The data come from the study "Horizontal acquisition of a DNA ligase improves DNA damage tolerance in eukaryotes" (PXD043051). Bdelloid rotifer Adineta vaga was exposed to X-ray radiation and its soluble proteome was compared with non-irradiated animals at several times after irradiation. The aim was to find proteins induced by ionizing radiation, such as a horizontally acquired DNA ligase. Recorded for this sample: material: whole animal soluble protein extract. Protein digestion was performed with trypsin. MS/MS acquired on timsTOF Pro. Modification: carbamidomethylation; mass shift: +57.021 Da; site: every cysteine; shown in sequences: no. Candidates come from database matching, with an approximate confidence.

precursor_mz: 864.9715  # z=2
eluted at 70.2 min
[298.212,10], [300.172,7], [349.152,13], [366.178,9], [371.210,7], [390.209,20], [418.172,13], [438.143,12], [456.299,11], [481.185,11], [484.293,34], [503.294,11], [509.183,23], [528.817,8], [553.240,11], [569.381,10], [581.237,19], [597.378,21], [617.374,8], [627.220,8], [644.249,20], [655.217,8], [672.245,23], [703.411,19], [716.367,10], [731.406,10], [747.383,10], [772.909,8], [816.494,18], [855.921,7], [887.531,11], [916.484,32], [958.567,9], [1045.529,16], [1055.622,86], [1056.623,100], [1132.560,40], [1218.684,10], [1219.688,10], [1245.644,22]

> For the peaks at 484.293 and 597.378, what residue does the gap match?
The two peaks differ by 113.085; this matches leucine or isoleucine (L/I), residue mass 113.084.

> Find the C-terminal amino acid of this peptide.
Arginine, symbol R.

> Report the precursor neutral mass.
The m/z less the proton mass (1.00728), all multiplied by 2, is 1727.928 Da.

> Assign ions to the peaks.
{"y6": 731.406, "y8": 916.484, "y9": 1045.529, "y10": 1132.560, "y11": 1245.644, "y12(2+)": 716.367, "y13(2+)": 772.909, "b3": 298.212, "b4": 484.293, "b5": 597.378, "a4": 456.299, "a5": 569.381, "ALW internal": 371.210}

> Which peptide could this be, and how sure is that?
#1 IALWLSEGQNETVIR (99%)
Probably co-isolated: YANCYPAALSLIASGR, charge 2, m/z 863.94; its peaks: b3 349.152, y4 390.209, y5 503.294, b4 509.183, b5 672.245, y7 703.411, y8 816.494, y9 887.531, y10 958.567, y11 1055.622, y12 1218.684